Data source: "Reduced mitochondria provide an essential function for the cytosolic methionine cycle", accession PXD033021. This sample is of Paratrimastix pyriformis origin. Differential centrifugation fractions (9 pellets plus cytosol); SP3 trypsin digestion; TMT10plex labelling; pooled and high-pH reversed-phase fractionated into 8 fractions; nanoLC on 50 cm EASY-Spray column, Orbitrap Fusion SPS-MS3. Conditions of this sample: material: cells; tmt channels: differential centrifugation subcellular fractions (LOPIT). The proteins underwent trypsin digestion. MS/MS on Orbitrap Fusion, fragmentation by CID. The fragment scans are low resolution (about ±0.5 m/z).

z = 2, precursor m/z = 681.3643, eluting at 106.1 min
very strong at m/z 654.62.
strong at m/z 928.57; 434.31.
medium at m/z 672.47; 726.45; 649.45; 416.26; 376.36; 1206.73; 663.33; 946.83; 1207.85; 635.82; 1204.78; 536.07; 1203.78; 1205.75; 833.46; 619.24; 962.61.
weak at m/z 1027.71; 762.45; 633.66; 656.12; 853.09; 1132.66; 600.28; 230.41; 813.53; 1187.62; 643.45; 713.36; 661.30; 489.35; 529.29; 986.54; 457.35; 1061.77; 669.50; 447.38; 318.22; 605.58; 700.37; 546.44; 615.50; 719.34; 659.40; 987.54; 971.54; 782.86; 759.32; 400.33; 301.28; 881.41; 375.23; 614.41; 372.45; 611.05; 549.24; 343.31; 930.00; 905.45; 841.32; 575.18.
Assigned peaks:
  318.22 y2-NH3+
  372.45 a2+
  400.33 b2+
  416.26 y3-H2O+
  434.31 y3+
  457.35 b3+
  549.24 y4+
  615.50 a4+
  643.45 b4+
  672.47 precursor-H2O++
  700.37 b5+
  719.34 y6+
  813.53 b6+
  905.45 y7+
  928.57 b7+
  962.61 y8+
  1027.71 b8+
  1187.62 b9+
Best hit: (+229.16)-GLGWGIDVC(+57.02)R
Match probability: 99%
Also possible: nothing close
Chemical formula: C57[13C]4H97N16[15N]O16S
Error: +1.2 ppm
Matched intensity: 33%
Backbone bonds with an ion: 8 of 9
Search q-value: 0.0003
From protein: Uncharacterized protein (PAPYR_3539, A0ABQ8ULU6)
Position in protein: 236-245
Protein's organism: Paratrimastix pyriformis
Neutral mass: 1360.714 Da